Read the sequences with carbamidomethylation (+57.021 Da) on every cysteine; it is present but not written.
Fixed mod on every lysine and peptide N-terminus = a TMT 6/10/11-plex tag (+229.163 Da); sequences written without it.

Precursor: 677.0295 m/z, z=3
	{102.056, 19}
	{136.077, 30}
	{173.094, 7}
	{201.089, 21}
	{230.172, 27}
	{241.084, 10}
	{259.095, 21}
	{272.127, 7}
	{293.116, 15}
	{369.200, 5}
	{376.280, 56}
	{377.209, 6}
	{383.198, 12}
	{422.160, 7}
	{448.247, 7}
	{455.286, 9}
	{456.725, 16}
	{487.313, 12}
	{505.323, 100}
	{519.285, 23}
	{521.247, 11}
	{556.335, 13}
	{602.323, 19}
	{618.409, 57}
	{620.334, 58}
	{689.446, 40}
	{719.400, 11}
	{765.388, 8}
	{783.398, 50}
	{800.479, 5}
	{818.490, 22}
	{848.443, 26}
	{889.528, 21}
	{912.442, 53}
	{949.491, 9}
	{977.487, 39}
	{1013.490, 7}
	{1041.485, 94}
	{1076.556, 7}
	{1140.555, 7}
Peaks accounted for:
376.280: y1
505.323: y2
618.409: y3
689.446: y4
818.490: y5
889.528: y6
377.209: b1
448.247: b2
519.285: b3
620.334: b4
783.398: b5
912.442: b6
1041.485: b7
1140.555: b8
487.313: y2-H2O
800.479: y5-H2O
455.286: b3-CH4SO
556.335: b4-CH4SO
602.323: b4-H2O
719.400: b5-CH4SO
765.388: b5-H2O
848.443: b6-CH4SO
977.487: b7-CH4SO
1076.556: b8-CH4SO
1013.490: a7
173.094: int. AT
201.089: int. AE
241.084: int. EE-H2O
259.095: int. EE
272.127: int. AEA
293.116: int. YE
422.160: int. YEE
102.056: imm(E)
136.077: imm(Y)
230.172: cleaved tag
Leading candidate: M[+15.9949]AATYEEVAEAIEK
Match confidence: 99%
Formula: C83[13C]8H147N17[15N]2O30S; Bond coverage: 13 of 13; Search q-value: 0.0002; Source protein: Methylthioribose-1-phosphate isomerase (mtnA, B8FRM1); Residues: 27-40; Order not fixed by the main ion series: none

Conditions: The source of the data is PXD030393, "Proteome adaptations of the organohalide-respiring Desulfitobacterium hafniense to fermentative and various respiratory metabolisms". The sample is from Desulfitobacterium hafniense DCB-2. Conditions of this sample: strain: DCB-2; material: cells; extract: OFF-Gel peptide fraction; fraction: 01. The proteins were cleaved with trypsin. MS2 spectra: HCD, acquired on Orbitrap Fusion Lumos.